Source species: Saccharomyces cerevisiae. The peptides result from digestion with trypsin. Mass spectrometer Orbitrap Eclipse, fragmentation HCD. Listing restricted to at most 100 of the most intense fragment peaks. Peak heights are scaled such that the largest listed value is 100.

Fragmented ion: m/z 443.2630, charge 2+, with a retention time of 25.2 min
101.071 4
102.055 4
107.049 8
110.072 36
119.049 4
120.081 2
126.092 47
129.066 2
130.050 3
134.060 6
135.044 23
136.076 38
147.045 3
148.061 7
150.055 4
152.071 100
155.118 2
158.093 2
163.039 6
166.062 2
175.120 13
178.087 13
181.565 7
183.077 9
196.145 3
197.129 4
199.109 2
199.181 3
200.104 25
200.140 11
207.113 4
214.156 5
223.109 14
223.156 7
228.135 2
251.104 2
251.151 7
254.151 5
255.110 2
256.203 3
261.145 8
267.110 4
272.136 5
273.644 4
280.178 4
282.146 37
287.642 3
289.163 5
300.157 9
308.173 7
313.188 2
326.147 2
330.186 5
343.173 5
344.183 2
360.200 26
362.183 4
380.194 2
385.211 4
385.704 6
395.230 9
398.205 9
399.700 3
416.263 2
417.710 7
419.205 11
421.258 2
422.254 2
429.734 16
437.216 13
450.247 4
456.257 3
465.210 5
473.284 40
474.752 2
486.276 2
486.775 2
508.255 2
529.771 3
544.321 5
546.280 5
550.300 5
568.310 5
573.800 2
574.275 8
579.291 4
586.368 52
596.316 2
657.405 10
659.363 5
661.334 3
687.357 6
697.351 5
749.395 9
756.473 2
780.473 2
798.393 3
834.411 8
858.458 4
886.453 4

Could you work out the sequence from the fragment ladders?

The precursor, m/z 443.2630 with charge state 2+, has neutral mass 884.511 Da.

y ladder as read from the C-terminus, with water plus a proton (19.018) as the base:
y1 175.120: +156.102 = R
y2 289.163: +114.043 = N
y3 360.200: +71.037 = A
y4 473.284: +113.084 = L/I
y5 586.368: +113.084 = L/I
y 756.473: +170.105 = a gap consistent with A + V, or G + L/I
What remains between the final y ion and the whole peptide (MH+)? 129.05 = E

So far the sequence reads E[170.105]LLANR, with masses in place of the unread parts. Leu and Ile weigh the same, so both are written L.

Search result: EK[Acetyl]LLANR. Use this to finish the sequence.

170.105 Da is K[Acetyl], whose residues add up to 170.106.
Its calculated mass is 884.508 Da, and the precursor gives 884.511.

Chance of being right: 99%
Fragment assignments:
102.055,a1
126.092,immonium K(ac)-NH3
158.093,y1-NH3
175.120,y1
272.136,y2-NH3
282.146,b2-H2O
289.163,y2
300.157,b2
343.173,y3-NH3
360.200,y3
395.230,b3-H2O
456.257,y4-NH3
473.284,y4
586.368,y5
756.473,y6